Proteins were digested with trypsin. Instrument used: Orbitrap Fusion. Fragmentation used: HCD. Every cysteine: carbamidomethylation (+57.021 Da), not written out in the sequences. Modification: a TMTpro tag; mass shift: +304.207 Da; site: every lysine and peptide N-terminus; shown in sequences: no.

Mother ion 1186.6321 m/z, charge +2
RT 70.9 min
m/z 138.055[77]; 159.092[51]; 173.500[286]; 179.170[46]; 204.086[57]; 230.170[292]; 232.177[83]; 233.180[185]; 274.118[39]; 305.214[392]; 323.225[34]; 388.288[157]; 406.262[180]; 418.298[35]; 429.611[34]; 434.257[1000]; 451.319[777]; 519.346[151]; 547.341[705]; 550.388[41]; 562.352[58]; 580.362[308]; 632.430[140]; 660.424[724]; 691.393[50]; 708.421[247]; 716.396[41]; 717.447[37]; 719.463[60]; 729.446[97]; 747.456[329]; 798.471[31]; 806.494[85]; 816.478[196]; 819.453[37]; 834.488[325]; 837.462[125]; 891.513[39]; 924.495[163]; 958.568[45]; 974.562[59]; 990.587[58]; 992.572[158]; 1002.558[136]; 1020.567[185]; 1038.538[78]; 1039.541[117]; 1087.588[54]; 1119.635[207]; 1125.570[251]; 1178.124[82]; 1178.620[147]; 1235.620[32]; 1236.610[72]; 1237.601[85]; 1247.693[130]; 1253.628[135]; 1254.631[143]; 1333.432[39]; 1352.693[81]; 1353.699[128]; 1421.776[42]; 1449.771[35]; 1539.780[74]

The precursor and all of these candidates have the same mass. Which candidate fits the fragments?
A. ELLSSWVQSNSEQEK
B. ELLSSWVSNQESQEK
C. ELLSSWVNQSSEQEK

Selected: A, ELLSSWVQSNSEQEK. The number of matched b and y ions is 17 for A, 13 for B and 14 for C.

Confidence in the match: high, 99%
Fragment ions:
y1	451.319
y2	580.362
y3	708.421
y4	837.462
y5	924.495
y6	1038.538
y7	1125.570
y8	1253.628
y9	1352.693
b1	434.257
b2	547.341
b3	660.424
b4	747.456
b5	834.488
b6	1020.567
b7	1119.635
b8	1247.693
y2-H2O	562.352
y3-NH3	691.393
y4-H2O	819.453
y8-H2O	1235.620
y8-NH3	1236.610
b4-H2O	729.446
b5-H2O	816.478
b6-H2O	1002.558
a1	406.262
a2	519.346
a3	632.430
a4	719.463
a5	806.494
a6	992.572
p-NH3(2+)	1178.124
int SW	274.118
imm. W	159.092
cleaved tag	305.214
p-NH3(2+) M+1	1178.620
y8 M+1	1254.631
y9 M+1	1353.699